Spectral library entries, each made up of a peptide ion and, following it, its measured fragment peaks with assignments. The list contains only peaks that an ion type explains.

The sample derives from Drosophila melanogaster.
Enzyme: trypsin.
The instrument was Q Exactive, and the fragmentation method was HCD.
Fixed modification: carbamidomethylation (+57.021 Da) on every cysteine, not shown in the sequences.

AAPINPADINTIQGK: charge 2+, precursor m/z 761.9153
[
[101.071,0.423] <Q immonium>
[115.087,0.232] <a(2)>
[129.102,1.000] <y(1)-H2O>
[130.086,0.211] <y(1)-NH3>
[143.082,0.186] <b(2)>
[147.113,0.412] <y(1)>
[186.126,0.088] <y(2)-H2O>
[187.109,0.112] <y(2)-NH3>
[204.134,0.331] <y(2)>
[240.134,0.375] <b(3)>
[314.181,0.172] <y(3)-H2O>
[315.167,0.313] <y(3)-NH3>
[332.195,0.262] <y(3)>
[445.276,0.196] <y(4)>
[546.326,0.151] <y(5)>
[660.370,0.280] <y(6)>
[750.388,0.117] <b(8)>
[773.446,0.156] <y(7)>
[888.474,0.195] <y(8)>
[1056.571,0.411] <y(10)>
[1170.628,0.117] <y(11)>
]
Conf.: secure

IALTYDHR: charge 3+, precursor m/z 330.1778
[
[110.072,0.215] <H immonium>
[112.087,0.030] <R-NH3 immonium>
[136.076,0.166] <Y immonium>
[156.593,0.016] <y(2)++>
[157.109,0.035] <y(1)-H2O>
[157.133,0.534] <a(2)>
[158.092,0.075] <y(1)-NH3>
[175.119,0.464] <y(1)>
[185.128,0.142] <b(2)>
[187.144,0.060] <internal LT-CO>
[197.128,0.023] <internal LT-H2O>
[215.139,0.046] <internal LT>
[225.098,0.021] <internal DH-CO>
[237.123,0.118] <internal TY-CO>
[247.106,0.019] <internal TY-H2O>
[253.093,0.046] <internal DH>
[265.118,0.011] <internal TY>
[294.167,0.088] <y(2)-H2O>
[295.150,0.075] <y(2)-NH3>
[295.638,0.018] <y(4)++>
[312.177,1.000] <y(2)>
[337.158,0.013] <y(5)-H2O++>
[346.161,0.011] <y(5)++>
[380.143,0.010] <internal TYD>
[409.193,0.011] <y(3)-H2O>
[410.179,0.020] <y(3)-NH3>
[416.157,0.015] <internal YDH>
[427.205,0.085] <y(3)>
[590.267,0.091] <y(4)>
[673.308,0.020] <y(5)-H2O>
[674.292,0.018] <y(5)-NH3>
[691.316,0.152] <y(5)>
]
Conf.: secure